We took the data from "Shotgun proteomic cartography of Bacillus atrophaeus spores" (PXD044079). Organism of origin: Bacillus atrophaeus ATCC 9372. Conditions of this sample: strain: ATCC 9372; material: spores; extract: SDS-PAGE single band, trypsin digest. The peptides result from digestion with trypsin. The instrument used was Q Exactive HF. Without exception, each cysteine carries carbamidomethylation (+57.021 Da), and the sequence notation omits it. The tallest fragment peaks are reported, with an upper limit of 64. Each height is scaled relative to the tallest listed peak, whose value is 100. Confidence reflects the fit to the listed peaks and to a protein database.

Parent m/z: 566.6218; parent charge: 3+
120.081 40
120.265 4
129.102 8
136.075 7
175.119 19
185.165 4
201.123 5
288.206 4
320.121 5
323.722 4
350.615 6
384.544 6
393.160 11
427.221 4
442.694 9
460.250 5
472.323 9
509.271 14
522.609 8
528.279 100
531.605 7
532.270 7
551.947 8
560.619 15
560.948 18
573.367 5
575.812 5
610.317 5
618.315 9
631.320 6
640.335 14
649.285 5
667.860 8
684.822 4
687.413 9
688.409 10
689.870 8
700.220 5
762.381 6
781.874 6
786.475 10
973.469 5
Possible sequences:
  DGFVENIVVNTALIR, carrying a calcium ion in place of two protons (+37.947 Da) at an undetermined site (confidence 90%)
Protein match: Stage V sporulation protein AF (BATR1942_09970, A0ABM5LYJ0)
Neutral mass: 1696.844 Da
Assignments:
mz,ion
528.279,y14³⁺
120.081,imm F
175.119,y1
560.948,prec-NH3³⁺
560.619,prec-H2O³⁺
640.335,y11²⁺
509.271,y13³⁺
786.475,y7
472.323,y4
687.413,y6
689.870,y12²⁺
631.320,y11-H2O²⁺
573.367,y5
700.220,b6
460.250,y12³⁺
320.121,b3
288.206,y2